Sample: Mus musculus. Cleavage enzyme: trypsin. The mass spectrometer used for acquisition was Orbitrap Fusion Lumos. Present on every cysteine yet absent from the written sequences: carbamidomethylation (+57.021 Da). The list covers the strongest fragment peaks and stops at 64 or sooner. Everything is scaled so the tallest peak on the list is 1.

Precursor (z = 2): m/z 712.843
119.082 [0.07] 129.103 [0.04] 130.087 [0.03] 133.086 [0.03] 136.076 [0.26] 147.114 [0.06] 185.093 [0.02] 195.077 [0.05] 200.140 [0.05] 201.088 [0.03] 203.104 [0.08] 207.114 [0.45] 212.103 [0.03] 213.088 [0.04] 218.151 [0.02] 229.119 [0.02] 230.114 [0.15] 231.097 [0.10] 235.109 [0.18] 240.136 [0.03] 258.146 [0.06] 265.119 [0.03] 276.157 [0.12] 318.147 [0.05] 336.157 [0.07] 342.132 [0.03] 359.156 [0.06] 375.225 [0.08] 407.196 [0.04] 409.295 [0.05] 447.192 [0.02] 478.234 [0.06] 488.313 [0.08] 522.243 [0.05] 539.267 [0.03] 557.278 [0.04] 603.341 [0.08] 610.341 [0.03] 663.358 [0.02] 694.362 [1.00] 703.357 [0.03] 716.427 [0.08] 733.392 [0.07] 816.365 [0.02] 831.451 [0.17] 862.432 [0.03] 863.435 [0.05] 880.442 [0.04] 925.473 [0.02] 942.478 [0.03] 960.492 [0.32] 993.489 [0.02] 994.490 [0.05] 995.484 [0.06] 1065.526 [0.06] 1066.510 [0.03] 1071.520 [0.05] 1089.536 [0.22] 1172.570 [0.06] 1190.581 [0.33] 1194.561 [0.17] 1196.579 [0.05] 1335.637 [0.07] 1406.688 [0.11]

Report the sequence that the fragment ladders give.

Precursor neutral mass is 1423.671 Da (m/z 712.843, charge state 2+).

y fragments, read from the C-terminus, starting with one water and one proton (19.018):
y1 147.114: +128.096 = K
y2 276.157: +129.043 = E
y3 375.225: +99.068 = V
y4 488.313: +113.088 = L/I
y5 603.341: +115.028 = D
y6 716.427: +113.086 = L/I
y7 831.451: +115.024 = D
y8 960.492: +129.041 = E
y9 1089.536: +129.044 = E
y10 1190.581: +101.045 = T
How far from the last y ion to MH+? 234.10 = a gap that could be A + Y, or F + S, or H + P

b ions in order from the N-terminus, measured from a proton (1.007):
b2 235.109: +234.102 = a gap that could be A + Y, or F + S, or H + P
b3 336.157: +101.048 = T

Combined: <234.102>TEEDLDLVEK. These steps give only the mass of each gap. Leu and Ile weigh the same, so both are written L.

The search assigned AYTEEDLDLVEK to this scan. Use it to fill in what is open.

AY weighs 234.100, for the gap of 234.102.
Total: 1423.672 Da calculated, 1423.671 Da from the precursor.

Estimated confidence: high, 99%
Assigned peaks:
207.114  a2
1190.581  y10
960.492  y8
136.076  Imm-Y
1089.536  y9
235.109  b2
831.451  y7
276.157  y2
231.097  internal TE
603.341  y5
716.427  y6
488.313  y4
203.104  internal TE-CO
375.225  y3
1335.637  y11-H2O
336.157  b3
258.146  y2-H2O
147.114  y1
1172.570  y10-H2O
318.147  b3-H2O
1071.520  y9-H2O
129.103  y1-H2O
213.088  internal TE-H2O
265.119  internal YT
942.478  y8-H2O
130.087  y1-NH3
229.119  internal DL
447.192  b4-H2O